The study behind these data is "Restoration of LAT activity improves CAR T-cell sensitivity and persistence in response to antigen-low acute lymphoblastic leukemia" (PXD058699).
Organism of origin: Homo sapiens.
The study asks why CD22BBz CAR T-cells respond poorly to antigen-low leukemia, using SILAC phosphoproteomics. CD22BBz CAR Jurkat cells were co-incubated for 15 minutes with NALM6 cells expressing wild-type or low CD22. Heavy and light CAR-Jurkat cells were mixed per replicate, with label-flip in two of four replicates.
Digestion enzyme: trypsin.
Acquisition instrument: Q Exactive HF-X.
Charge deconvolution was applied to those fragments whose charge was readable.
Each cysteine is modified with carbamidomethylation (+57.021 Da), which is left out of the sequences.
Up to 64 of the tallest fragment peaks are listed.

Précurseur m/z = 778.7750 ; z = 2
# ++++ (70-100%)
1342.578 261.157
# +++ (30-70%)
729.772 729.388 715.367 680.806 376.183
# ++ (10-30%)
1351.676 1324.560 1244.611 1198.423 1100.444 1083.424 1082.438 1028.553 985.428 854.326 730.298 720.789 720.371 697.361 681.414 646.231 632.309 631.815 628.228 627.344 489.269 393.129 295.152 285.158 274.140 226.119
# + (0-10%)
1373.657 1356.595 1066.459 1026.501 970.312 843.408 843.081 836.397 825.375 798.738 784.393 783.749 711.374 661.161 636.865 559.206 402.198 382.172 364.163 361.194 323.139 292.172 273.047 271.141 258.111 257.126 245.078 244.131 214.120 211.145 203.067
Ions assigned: none
Peptide candidates: no peptide assigned
Observed mass: 1555.535 Da